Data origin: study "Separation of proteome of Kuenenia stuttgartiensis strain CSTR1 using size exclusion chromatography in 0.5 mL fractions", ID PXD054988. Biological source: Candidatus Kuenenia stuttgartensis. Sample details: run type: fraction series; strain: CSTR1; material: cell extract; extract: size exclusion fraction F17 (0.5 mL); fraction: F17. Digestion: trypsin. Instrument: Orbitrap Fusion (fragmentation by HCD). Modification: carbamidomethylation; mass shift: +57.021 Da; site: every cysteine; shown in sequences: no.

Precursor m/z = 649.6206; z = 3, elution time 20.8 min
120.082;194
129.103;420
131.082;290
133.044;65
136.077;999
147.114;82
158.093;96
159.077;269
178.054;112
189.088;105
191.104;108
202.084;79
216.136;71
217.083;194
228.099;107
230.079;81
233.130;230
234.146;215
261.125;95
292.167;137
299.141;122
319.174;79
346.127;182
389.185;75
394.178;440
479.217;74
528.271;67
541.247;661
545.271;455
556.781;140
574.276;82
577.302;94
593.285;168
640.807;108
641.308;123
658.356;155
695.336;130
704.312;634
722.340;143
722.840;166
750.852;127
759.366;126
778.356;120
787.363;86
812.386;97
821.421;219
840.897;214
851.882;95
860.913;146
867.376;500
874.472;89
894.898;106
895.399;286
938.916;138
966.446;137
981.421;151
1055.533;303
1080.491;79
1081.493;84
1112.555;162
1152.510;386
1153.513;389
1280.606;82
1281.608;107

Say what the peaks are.
120.082 → Imm-F
129.103 → y1-H2O
131.082 → a2
133.044 → Imm-C(cam)
136.077 → Imm-Y
147.114 → y1
159.077 → b2
189.088 → int SE-CO
216.136 → y2-H2O
217.083 → int SE
228.099 → b3-H2O
234.146 → y2
292.167 → int YK
346.127 → int SEE
394.178 → y3
541.247 → y4
640.807 → y10^2+
641.308 → y10^2+ isotope
704.312 → y5
722.340 → y11^2+
722.840 → y11^2+ isotope
867.376 → y6
894.898 → y14^2+
966.446 → y7
981.421 → b9
1080.491 → b10
1081.493 → b10 isotope
1152.510 → y9
1153.513 → y9 isotope
1280.606 → y10
1281.608 → y10 isotope

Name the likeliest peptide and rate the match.
ASSEEYKGEVYYFCSK (99%)

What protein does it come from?
Exported protein (KsCSTR_31820, A0A6G7GSY7, Kuenenia stuttgartiensis), residues 77 to 92.